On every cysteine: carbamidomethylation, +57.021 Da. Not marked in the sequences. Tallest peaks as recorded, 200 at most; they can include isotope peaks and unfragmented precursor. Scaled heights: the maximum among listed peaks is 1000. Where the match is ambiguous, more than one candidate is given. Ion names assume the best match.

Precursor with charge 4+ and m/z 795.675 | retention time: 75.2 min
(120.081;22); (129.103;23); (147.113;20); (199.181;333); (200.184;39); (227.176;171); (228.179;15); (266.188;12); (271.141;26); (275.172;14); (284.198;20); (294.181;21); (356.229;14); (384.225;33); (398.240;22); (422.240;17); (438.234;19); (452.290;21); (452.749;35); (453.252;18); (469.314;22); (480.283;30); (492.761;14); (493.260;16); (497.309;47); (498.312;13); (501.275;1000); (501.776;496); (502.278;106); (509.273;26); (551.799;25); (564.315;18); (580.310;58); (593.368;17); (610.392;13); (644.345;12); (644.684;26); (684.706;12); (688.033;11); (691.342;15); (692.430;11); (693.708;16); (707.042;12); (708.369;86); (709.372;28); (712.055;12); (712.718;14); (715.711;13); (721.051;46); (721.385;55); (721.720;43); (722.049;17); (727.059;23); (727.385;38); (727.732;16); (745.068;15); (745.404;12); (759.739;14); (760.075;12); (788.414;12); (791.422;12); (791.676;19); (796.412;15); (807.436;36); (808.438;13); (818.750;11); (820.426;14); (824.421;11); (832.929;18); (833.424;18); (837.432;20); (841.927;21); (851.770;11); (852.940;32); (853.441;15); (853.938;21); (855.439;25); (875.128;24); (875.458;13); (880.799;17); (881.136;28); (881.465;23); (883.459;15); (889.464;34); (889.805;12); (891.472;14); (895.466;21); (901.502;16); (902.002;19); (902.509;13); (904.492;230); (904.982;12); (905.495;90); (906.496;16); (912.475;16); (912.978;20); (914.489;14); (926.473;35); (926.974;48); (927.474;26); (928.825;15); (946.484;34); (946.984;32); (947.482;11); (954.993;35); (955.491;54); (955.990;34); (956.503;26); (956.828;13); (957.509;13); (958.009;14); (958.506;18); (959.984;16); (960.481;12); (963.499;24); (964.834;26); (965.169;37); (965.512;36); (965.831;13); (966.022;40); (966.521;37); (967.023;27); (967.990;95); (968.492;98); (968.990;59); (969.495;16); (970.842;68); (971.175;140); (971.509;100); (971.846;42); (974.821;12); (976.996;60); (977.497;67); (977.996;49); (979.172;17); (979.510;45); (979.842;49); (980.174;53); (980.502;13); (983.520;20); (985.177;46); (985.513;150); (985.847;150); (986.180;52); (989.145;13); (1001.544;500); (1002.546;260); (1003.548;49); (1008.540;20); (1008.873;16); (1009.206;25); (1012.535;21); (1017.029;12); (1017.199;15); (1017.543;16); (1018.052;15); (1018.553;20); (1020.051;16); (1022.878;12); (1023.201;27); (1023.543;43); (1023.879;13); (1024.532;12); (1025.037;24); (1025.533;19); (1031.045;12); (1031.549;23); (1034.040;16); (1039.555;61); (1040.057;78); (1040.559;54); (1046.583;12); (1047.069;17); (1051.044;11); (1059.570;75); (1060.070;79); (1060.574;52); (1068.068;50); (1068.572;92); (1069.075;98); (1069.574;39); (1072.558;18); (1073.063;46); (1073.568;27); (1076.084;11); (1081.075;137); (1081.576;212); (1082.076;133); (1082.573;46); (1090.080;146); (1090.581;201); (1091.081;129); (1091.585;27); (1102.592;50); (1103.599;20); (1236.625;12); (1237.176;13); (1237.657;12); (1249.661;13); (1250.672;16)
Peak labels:
- Imm-F, 120.081
- y1-H2O, 129.103
- y1, 147.113
- a2, 199.181
- a2 iso1, 200.184
- b2, 227.176
- b2 iso1, 228.179
- b3-H2O, 266.188
- internal GNV, 271.141
- y2, 275.172
- b3, 284.198
- internal PPV, 294.181
- internal LGNV, 384.225
- b4, 398.240
- internal PPVQ, 422.240
- y3, 438.234
- y8²⁺, 452.749
- y8²⁺ iso1, 453.252
- a5, 469.314
- b5-NH3, 480.283
- y9-NH3²⁺, 492.761
- y9-NH3²⁺ iso1, 493.260
- b5, 497.309
- b5 iso1, 498.312
- y9²⁺, 501.275
- y9²⁺ iso1, 501.776
- y9²⁺ iso2, 502.278
- y4, 509.273
- y10²⁺, 551.799
- internal PPVQAA, 564.315
- y5, 580.310
- b6-NH3, 593.368
- b6, 610.392
- b17³⁺, 644.345
- b17³⁺ iso1, 644.684
- y6-NH3, 691.342
- b7-NH3, 692.430
- y6, 708.369
- y6 iso1, 709.372
- b19³⁺, 727.059
- precursor-NH3⁴⁺, 791.422
- precursor-NH3⁴⁺ iso1, 791.676
- y7, 807.436
- y7 iso1, 808.438
- y21³⁺, 824.421
- b16²⁺, 901.502
- b16²⁺ iso1, 902.002
- b16²⁺ iso2, 902.509
- y8, 904.492
- y8 iso1, 905.495
- y8 iso2, 906.496
- y26³⁺, 985.177
- y26³⁺ iso1, 985.513
- y26³⁺ iso2, 985.847
- y26³⁺ iso3, 986.180
- y9, 1001.544
- y9 iso1, 1002.546
- y9 iso2, 1003.548
- y27³⁺, 1022.878
- b18-NH3²⁺, 1031.045
- b18-NH3²⁺ iso1, 1031.549
- b18²⁺, 1039.555
- b18²⁺ iso1, 1040.057
- b18²⁺ iso2, 1040.559
- precursor³⁺, 1060.574
- b19-H2O²⁺, 1081.075
- b19-NH3²⁺, 1081.576
- b19-NH3²⁺ iso1, 1082.076
- b19-NH3²⁺ iso2, 1082.573
- b19²⁺, 1090.080
- b19²⁺ iso1, 1090.581
- b19²⁺ iso2, 1091.081
- b19²⁺ iso3, 1091.585
- y10, 1102.592
- y10 iso1, 1103.599
- y11, 1249.661
- y11 iso1, 1250.672
Shortlist:
* LLGNVLVCVLAHHFGK[Carbamyl]EFTPPVQAAYQK, confident
PTMs: carbamylation on K16
Chemical formula: C147H227N39O38S
Monoisotopic mass: 3178.6750 Da
Share of listed intensity explained: 63%
Bond coverage: 19 of 27
Organism: Homo sapiens
Measured neutral mass: 3178.671 Da

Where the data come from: organism=Homo sapiens. Recorded for this sample: clinical group: histologically normal; time: adult; material: kidney; extract: SDS-PAGE gel protein fractionation; method: gel fractionation, LTQ Orbitrap Velos; fraction: 03. The digestion used trypsin. Fragmentation method: HCD.